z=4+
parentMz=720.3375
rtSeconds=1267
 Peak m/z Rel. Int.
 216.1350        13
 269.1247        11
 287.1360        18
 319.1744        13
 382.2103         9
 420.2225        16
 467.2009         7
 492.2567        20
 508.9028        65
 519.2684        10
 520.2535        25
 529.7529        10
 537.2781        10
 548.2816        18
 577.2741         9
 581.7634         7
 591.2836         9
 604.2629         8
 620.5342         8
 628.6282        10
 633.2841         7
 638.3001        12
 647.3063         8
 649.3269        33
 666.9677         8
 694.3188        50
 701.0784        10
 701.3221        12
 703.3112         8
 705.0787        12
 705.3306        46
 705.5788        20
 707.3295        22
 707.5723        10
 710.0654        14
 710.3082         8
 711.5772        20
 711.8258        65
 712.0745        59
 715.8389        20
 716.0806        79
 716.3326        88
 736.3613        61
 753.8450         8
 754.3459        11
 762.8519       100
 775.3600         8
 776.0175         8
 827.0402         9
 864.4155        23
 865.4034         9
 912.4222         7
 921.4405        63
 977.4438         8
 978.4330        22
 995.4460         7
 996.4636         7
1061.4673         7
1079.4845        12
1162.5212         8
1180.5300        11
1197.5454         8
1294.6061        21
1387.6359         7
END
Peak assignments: 319.1744 (y3), 420.2225 (y4), 548.2816 (y5), 649.3269 (y6), 736.3613 (y7), 864.4155 (y8), 921.4405 (y9), 529.7529 (y10(2+)), 1387.6359 (y14), 694.3188 (y14(2+)), 762.8519 (y15(2+)), 508.9028 (y15(3+)), 628.6282 (y18(3+)), 666.9677 (y19(3+)), 827.0402 (y24(3+)), 287.1360 (b3), 537.2781 (b5), 995.4460 (b10), 1197.5454 (b12), 753.8450 (y15-H2O(2+)), 754.3459 (y15-NH3(2+)), 1162.5212 (y23-H2O(2+)), 269.1247 (b3-H2O), 382.2103 (b4-H2O), 519.2684 (b5-H2O), 520.2535 (b5-NH3), 577.2741 (b6-NH3), 705.3306 (b7-NH3), 977.4438 (b10-H2O), 978.4330 (b10-NH3), 1079.4845 (b11-NH3), 1180.5300 (b12-NH3), 715.8389 (p-H2O(4+)), 716.0806 (p-NH3(4+)), 716.3326 (p-NH3(4+)+i)
Sequences that fit:
#1 QGTIHGQTGDTTR[+0.9840]HGQSGHGQSTQTGSR (confidence 65%)
#2 QGTIHGQTGDTTRHGQSGHGQSTQTGSR via the M+1 peak (confidence 25%)

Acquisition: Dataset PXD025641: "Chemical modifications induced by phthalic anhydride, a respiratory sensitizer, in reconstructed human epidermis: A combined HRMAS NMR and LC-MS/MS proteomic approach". The biological source of the sample is Homo sapiens. The sample: material: reconstructed human epidermis; treatment: phthalic anhydride (13C). Enzyme: trypsin. Instrument = Q Exactive HF.